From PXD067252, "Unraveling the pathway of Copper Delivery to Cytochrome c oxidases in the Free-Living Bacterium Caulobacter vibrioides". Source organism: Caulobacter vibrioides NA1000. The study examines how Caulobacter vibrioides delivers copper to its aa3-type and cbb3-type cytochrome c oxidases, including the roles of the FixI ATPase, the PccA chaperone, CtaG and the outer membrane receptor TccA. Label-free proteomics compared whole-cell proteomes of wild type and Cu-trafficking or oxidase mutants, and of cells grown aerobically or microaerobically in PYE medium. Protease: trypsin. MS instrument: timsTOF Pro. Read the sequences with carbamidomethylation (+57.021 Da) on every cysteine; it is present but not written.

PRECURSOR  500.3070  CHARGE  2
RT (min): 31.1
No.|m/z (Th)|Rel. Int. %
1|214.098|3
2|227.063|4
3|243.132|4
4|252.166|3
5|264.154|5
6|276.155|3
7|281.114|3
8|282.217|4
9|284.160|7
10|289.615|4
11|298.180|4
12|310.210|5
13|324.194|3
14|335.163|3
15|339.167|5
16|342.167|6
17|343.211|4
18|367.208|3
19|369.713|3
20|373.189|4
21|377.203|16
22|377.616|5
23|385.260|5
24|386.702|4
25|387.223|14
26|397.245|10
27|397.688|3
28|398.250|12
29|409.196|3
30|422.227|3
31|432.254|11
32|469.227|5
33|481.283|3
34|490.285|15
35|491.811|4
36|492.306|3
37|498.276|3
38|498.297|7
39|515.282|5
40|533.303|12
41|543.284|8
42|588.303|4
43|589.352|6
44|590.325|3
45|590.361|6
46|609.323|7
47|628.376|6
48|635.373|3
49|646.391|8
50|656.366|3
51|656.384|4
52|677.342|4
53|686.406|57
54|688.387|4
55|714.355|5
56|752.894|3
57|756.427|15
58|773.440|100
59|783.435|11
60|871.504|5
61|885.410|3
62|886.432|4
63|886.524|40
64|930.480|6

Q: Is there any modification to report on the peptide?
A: No reportable modification.

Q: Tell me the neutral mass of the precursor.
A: Mass (neutral) 998.599 Da, computed as (m/z − 1.00728) × 2.

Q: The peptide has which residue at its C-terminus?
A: It is lysine (K).

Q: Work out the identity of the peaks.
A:
276.155 y(2) +EK
377.203 y(3) +T
490.285 y(4) +I
589.352 y(5) +V
686.406 y(6) +P
773.440 y(7) +S
387.223 y(7)(2+)
886.524 y(8) +L
284.160 SPV internal
310.210 PVI internal
397.245 LSPV internal

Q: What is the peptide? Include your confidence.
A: ILSPVITEK
Certainty: confident
Lower-ranked matches: none